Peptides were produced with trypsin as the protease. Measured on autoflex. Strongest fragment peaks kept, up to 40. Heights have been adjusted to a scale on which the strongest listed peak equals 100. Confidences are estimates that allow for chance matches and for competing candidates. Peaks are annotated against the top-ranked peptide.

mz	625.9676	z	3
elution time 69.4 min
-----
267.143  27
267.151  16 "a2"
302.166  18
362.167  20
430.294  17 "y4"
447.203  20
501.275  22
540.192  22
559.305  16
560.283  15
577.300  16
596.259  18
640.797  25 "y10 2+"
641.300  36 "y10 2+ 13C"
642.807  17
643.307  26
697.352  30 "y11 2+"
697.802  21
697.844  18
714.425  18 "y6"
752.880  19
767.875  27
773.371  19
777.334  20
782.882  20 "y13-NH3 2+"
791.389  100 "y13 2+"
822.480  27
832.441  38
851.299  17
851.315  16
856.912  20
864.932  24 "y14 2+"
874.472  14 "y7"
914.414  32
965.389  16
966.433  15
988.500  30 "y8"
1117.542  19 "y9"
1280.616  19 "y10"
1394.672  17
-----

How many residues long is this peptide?
Residue count: 15.

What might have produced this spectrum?
1) FFSTLYENC(cam)FHILGK (99%)